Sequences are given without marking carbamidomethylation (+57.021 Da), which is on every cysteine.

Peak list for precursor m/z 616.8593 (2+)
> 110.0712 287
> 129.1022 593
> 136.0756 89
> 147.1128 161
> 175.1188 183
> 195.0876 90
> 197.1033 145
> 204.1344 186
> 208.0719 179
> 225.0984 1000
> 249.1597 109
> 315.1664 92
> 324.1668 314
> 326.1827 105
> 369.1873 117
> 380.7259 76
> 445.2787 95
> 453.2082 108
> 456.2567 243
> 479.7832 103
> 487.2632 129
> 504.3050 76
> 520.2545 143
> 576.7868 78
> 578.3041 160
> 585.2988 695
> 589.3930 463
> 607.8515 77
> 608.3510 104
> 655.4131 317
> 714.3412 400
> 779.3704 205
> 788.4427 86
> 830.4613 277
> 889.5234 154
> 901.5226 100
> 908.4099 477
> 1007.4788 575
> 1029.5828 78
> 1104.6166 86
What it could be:
1. KGGTPHPILQGK - near certain, 99%
PTMs: none
Calculated monoisotopic mass: 1231.7037 Da
Precursor mass error: +0.3 ppm
Share of listed intensity explained: 30%
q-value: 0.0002
Ions assigned:
- immonium H, 110.0712
- y1-H2O, 129.1022
- y1, 147.1128
- y2, 204.1344
- y3-NH3, 315.1664
- b4-H2O, 326.1827
- y4, 445.2787
- b6, 578.3041
- prec-H2O++, 607.8515
- prec-NH3++, 608.3510
- y6, 655.4131
- b8, 788.4427
- y8, 889.5234
- b9, 901.5226
- b10, 1029.5828
- y11, 1104.6166

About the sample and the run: The protease used was trypsin. The fragmentation method was HCD, and the measurements were made on Orbitrap Exploris 480.